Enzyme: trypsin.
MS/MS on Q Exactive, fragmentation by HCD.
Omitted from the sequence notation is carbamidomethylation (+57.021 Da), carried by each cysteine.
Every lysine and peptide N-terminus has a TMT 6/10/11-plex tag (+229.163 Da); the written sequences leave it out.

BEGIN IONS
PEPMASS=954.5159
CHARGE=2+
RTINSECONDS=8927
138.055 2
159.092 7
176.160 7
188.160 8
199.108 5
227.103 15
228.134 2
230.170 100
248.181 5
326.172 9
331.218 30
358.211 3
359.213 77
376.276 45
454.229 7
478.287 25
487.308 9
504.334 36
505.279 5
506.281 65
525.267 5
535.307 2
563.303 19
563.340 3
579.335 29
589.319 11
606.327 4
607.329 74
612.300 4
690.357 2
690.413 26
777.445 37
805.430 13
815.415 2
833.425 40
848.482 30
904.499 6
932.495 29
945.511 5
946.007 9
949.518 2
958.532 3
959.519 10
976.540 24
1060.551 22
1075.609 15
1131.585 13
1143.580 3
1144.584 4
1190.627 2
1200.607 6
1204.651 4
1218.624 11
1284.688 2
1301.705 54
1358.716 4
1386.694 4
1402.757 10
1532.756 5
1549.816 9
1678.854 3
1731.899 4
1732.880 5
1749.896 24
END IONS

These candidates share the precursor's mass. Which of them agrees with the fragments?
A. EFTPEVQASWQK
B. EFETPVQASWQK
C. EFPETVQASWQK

Final answer: A, EFTPEVQASWQK. How many b and y ions match? 20 for A, 17 for B and 17 for C.

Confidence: near certain, 99%
Fragment ions:
| m/z | ion |
|---|---|
| 159.092 | immonium W |
| 199.108 | int(TP) |
| 227.103 | int(PE) |
| 228.134 | int(VQ) |
| 230.170 | tag ion |
| 326.172 | int(PEV) |
| 331.218 | a_1+ |
| 359.213 | b_1+ |
| 376.276 | y_1+ |
| 454.229 | int(PEVQ) |
| 478.287 | a_2+ |
| 487.308 | y_2-NH3+ |
| 504.334 | y_2+ |
| 506.281 | b_2+ |
| 525.267 | int(PEVQA) |
| 579.335 | a_3+ |
| 589.319 | b_3-H2O+ |
| 607.329 | b_3+ |
| 612.300 | int(PEVQAS) |
| 690.413 | y_3+ |
| 777.445 | y_4+ |
| 805.430 | a_5+ |
| 815.415 | b_5-H2O+ |
| 833.425 | b_5+ |
| 848.482 | y_5+ |
| 904.499 | a_6+ |
| 932.495 | b_6+ |
| 945.511 | p-H2O++ |
| 946.007 | p-NH3++ |
| 958.532 | y_6-H2O+ |
| 959.519 | y_6-NH3+ |
| 976.540 | y_6+ |
| 1060.551 | b_7+ |
| 1075.609 | y_7+ |
| 1131.585 | b_8+ |
| 1190.627 | a_9+ |
| 1200.607 | b_9-H2O+ |
| 1204.651 | y_8+ |
| 1218.624 | b_9+ |
| 1284.688 | y_9-NH3+ |
| 1301.705 | y_9+ |
| 1386.694 | b_10-H2O+ |
| 1402.757 | y_10+ |
| 1532.756 | b_11+ |
| 1549.816 | y_11+ |